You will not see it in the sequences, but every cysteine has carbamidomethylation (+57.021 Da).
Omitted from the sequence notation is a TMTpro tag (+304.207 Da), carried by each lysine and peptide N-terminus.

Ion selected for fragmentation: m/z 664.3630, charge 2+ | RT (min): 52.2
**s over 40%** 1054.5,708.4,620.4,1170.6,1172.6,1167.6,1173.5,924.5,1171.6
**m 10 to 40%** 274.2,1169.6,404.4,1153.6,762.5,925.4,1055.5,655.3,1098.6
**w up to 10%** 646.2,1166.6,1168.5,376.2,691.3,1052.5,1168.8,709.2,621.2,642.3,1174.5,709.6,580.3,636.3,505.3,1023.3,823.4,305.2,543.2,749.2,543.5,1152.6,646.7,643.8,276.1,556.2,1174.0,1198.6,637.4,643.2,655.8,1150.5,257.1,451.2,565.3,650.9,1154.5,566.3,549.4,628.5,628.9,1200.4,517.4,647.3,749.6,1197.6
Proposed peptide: VTDAAYEVR, very strong, 99%
PTMs: only the fixed ones; Molecular formula: C52[13C]7H95N13[15N]2O19; Matched intensity: 54%; Backbone bonds with an ion: 6 of 8; Protein match: Aminopeptidase N (KY5_2782, A0A291Q7N3); Position in protein: 285-293; Precursor neutral mass: 1326.711 Da
Assigned peaks: 257.1 [y2-NH3], 274.2 [y2], 376.2 [a1], 404.4 [b1], 505.3 [b2], 549.4 [y4-NH3], 620.4 [b3], 621.2 [b3 isotope], 655.3 [precursor-H2O²⁺], 708.4 [y6], 762.5 [b5], 823.4 [y7], 924.5 [y8], 925.4 [y8 isotope], 1054.5 [b7], 1055.5 [b7 isotope], 1153.6 [b8], 1154.5 [b8 isotope]

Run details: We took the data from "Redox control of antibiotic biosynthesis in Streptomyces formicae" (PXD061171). Taxonomy: Streptomyces formicae. Sample conditions: material: whole-cell biomass; medium: SFM agar; time: 5 days growth. Protein digestion was performed with trypsin. Recorded with CID fragmentation (instrument: Orbitrap Eclipse). MS2 resolution: low (0.5 m/z tolerance).